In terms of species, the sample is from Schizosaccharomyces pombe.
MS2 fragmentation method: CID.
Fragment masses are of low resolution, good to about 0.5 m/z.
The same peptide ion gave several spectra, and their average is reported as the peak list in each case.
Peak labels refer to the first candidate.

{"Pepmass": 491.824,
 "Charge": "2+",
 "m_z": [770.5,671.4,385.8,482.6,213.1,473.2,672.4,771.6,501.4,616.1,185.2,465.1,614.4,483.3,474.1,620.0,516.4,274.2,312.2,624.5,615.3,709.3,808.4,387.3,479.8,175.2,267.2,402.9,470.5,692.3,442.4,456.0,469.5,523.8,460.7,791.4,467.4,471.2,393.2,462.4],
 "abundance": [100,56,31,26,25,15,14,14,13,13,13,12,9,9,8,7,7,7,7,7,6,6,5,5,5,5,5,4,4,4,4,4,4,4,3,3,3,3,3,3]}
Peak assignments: y1 175.2; y2 274.2; y3 387.3; y4 501.4; y5 614.4; y6 671.4; y7 770.5; y7(2+) 385.8; y8(2+) 442.4; b2 213.1; b3 312.2; b8 808.4; a2 185.2; precursor-H2O(2+) 482.6; y6 M+1 672.4; y7 M+1 771.6
Proposed peptide: VLVGLNLVR, confident, 99%
Chemical formula: C45H83N13O11; Matched intensity: 70%; Bond coverage: 8 of 8; Source protein: Vacuolar protein sorting-associated protein 35 (vps35, O74552); Protein positions: 219-227; Organism: Schizosaccharomyces pombe